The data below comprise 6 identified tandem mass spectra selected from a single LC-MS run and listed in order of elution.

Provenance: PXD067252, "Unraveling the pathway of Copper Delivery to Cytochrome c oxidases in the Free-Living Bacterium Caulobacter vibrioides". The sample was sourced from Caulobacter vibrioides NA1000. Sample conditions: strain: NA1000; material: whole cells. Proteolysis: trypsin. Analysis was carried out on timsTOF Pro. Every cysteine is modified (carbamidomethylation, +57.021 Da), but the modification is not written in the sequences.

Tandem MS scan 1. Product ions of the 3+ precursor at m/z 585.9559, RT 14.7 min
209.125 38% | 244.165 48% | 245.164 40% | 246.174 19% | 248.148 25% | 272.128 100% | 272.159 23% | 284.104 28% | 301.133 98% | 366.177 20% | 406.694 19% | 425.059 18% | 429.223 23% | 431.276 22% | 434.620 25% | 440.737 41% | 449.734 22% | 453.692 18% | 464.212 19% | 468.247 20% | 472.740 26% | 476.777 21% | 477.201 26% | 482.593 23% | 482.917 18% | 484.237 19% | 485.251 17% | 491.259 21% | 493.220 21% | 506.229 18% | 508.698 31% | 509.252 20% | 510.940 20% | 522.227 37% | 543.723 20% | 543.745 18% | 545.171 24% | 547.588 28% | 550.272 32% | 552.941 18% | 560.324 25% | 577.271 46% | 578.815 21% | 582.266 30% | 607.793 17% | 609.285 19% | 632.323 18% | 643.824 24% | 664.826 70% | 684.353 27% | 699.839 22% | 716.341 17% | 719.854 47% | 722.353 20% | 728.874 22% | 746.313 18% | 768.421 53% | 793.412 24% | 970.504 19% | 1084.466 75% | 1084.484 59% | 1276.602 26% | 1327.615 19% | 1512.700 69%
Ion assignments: {"y2": 244.165, "int(TGL)": 272.159, "b2": 301.133, "y7^2": 406.694, "b3": 429.223, "b8^2": 472.740, "b4-NH3": 509.252, "b6": 684.353, "y13-NH3^2": 719.854, "y12": 1327.615, "b13": 1512.700}
Best hit: YHKPTGLM(ox)TTHNDPK 90%
Precursor mass error: +2.8 ppm
Species: Caulobacter vibrioides

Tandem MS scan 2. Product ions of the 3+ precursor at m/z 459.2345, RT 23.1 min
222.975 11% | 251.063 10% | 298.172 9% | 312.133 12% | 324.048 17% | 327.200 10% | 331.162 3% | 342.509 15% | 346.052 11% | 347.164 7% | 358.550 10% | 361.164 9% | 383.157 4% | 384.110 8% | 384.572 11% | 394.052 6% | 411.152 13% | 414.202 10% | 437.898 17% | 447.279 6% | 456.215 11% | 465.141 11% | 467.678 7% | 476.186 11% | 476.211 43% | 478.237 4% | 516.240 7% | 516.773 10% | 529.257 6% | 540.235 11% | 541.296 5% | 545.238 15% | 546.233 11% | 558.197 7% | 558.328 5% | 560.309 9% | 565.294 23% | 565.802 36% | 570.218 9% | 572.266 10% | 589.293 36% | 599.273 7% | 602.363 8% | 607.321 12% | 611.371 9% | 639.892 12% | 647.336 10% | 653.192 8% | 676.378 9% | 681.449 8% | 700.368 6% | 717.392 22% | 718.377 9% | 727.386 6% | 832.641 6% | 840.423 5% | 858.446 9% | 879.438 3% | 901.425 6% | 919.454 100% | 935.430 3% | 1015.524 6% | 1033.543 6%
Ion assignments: {"int(SDK)": 331.162, "y3": 347.164, "y4": 476.211, "y9^2": 516.773, "int(PISDK)": 541.296, "y10^2": 565.294, "y5-NH3": 572.266, "y5": 589.293, "y6-NH3": 700.368, "y6": 717.392, "y8-H2O": 901.425, "y8": 919.454, "y9-NH3": 1015.524}
Best hit: VM(ox)PISDKLEGDR 99%
Precursor mass error: +0.3 ppm
Species: Caulobacter vibrioides

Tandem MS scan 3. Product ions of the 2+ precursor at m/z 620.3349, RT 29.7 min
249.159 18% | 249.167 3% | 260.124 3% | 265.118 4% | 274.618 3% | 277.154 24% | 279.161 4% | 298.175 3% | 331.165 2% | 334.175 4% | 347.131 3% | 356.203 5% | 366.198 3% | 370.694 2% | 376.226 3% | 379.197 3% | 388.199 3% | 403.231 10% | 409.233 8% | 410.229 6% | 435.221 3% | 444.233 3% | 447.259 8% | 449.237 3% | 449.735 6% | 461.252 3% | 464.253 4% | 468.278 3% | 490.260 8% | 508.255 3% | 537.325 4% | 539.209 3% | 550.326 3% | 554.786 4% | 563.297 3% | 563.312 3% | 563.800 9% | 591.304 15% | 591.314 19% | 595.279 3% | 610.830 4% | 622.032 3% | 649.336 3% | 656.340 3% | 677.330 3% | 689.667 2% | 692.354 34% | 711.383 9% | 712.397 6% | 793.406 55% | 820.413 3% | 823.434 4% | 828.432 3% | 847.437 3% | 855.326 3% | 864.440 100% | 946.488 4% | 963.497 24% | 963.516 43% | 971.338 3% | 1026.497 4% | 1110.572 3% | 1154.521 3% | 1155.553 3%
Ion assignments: {"a2": 249.159, "b2": 277.154, "int(YVA)": 334.175, "b3": 376.226, "y7-H2O^2": 388.199, "y3": 403.231, "int(YVAT)": 435.221, "b4": 447.259, "y4": 490.260, "y10-H2O^2": 554.786, "y10^2": 563.800, "y5": 591.314, "y6": 692.354, "y7": 793.406, "y8": 864.440, "y9-NH3": 946.488, "y9": 963.516}
Best hit: LYVATTTSLDR 99%
Precursor mass error: +3.7 ppm
Species: Caulobacter vibrioides

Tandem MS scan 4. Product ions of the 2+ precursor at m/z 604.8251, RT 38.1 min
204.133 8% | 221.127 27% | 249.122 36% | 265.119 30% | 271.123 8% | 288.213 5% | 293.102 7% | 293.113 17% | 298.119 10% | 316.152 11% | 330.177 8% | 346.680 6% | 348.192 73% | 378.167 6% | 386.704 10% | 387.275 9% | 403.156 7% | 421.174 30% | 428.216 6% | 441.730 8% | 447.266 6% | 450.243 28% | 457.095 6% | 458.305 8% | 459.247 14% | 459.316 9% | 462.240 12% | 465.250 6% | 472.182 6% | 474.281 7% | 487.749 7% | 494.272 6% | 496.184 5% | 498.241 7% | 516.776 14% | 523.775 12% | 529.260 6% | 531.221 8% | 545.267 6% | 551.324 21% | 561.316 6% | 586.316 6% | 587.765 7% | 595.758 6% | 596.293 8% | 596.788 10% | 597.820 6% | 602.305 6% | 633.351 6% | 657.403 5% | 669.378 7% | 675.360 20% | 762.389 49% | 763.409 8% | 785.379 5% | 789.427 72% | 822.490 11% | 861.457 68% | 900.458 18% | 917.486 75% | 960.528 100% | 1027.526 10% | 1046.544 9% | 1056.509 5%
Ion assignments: {"a2": 221.127, "b2": 249.122, "b3-H2O": 330.177, "b3": 348.192, "b4": 447.266, "y3": 474.281, "y4": 561.316, "y5": 675.360, "y6": 762.389, "y7": 861.457, "y8": 960.528}
Best hit: TFVVSNSWIR 99%
Precursor mass error: +0.6 ppm
Species: Caulobacter vibrioides

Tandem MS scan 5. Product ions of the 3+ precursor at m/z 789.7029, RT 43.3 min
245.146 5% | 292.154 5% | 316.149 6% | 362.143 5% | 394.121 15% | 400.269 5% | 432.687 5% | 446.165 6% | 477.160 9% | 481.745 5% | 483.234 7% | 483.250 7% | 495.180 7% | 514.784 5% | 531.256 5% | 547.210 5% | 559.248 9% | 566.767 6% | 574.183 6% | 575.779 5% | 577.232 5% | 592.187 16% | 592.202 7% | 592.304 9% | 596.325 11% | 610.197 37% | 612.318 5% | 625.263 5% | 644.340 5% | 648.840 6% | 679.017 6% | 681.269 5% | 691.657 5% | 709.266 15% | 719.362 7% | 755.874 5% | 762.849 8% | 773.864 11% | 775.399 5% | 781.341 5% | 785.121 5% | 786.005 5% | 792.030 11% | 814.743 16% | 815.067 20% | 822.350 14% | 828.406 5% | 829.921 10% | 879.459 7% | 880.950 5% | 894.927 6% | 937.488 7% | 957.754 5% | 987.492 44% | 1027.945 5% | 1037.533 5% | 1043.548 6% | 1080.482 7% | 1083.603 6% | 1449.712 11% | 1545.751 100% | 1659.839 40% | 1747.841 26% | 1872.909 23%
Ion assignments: {"int(TDV)": 316.149, "b3": 394.121, "b4-H2O": 477.160, "y5": 483.250, "b4": 495.180, "b5-H2O": 592.187, "y6": 596.325, "b5": 610.197, "a6": 681.269, "b6": 709.266, "b7": 822.350, "y15^2": 829.921, "y16^2": 879.459, "y9": 987.492, "y14": 1545.751, "y17": 1872.909}
Best hit: DDYTDVLPSM(ox)NLIYDLGGGHR 90%
Precursor mass error: +0.8 ppm
Species: Caulobacter vibrioides

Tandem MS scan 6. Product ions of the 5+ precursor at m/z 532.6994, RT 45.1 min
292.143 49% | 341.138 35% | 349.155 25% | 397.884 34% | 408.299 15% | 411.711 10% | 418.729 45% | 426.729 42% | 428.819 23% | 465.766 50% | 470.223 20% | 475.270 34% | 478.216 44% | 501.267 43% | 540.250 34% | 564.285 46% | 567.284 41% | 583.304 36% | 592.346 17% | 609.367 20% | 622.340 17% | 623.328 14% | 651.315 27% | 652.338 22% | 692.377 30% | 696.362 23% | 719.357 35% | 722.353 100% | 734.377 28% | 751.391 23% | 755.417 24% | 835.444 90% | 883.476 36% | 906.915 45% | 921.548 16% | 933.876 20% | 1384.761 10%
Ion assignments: {"b8-H2O^2": 465.766, "y5": 592.346, "a5": 623.328, "b5": 651.315, "y13^2": 692.377, "b6": 722.353, "b7": 835.444, "y8": 883.476}
Best hit: RHLDEAILATGVPFAGKPGHGQFLK 90%
Precursor mass error: +8.0 ppm
Species: Caulobacter vibrioides